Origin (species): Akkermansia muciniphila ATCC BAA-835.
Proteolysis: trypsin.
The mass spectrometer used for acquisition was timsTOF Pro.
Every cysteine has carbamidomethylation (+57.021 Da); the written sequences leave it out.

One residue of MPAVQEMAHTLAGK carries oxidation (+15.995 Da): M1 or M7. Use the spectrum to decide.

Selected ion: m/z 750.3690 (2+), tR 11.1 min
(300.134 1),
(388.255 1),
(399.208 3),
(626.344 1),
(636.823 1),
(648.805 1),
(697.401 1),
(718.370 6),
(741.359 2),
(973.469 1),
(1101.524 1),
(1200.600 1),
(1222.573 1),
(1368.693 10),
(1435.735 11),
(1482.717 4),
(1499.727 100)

Supporting ion data: b4 at 399.208, y9 at 973.469 and y13 at 1368.693. Fit: M7, not M1. M7 bears the modification, and the peptide is MPAVQEM[+15.9949]AHTLAGK.

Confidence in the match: 99%
Identified fragments:
388.255 → y4
697.401 → y7
973.469 → y9
1101.524 → y10
1200.600 → y11
1368.693 → y13
300.134 → b3
399.208 → b4
648.805 → b12^2
718.370 → prec-CH4SO^2
741.359 → prec-H2O^2
1499.727 → prec